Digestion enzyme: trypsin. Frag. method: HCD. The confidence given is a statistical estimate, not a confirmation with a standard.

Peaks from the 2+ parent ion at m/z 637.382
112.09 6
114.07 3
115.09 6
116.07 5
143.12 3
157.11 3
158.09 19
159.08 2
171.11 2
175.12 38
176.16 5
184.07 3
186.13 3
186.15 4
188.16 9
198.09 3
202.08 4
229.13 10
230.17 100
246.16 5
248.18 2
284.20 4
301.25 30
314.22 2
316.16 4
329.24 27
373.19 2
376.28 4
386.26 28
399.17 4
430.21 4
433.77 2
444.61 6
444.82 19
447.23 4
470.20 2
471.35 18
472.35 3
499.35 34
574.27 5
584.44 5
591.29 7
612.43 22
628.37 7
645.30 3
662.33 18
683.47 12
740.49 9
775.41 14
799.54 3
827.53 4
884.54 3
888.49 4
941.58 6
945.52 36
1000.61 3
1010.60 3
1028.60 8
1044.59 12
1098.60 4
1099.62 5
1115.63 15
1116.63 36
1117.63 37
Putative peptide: [TMT6plex]-VGLIAGSGGSAR - high, 99%
Matched intensity: 72%
Order not fixed by the main ion series: none
Annotation: {"112.09": "Imm-R-NH3", "143.12": "int. GL-CO", "157.11": "y1-H2O+", "158.09": "y1-NH3+", "159.08": "int. SA", "171.11": "int. GL", "175.12": "y1+", "184.07": "int. GSG-H2O", "202.08": "int. GSG", "229.13": "y2-NH3+", "230.17": "intact tag", "246.16": "y2+", "284.20": "int. GLI", "301.25": "a1+", "316.16": "y3-NH3+", "329.24": "b1+", "373.19": "y4-NH3+", "386.26": "b2+", "430.21": "y5-NH3+", "447.23": "y5+", "471.35": "a3+", "499.35": "b3+", "574.27": "y7-NH3+", "584.44": "a4+", "591.29": "y7+", "612.43": "b4+", "628.37": "p-H2O++", "645.30": "y8-NH3+", "662.33": "y8+", "683.47": "b5+", "740.49": "b6+", "775.41": "y9+", "827.53": "b7+", "884.54": "b8+", "888.49": "y10+", "941.58": "b9+", "945.52": "y11+", "1010.60": "b10-H2O+", "1028.60": "b10+"}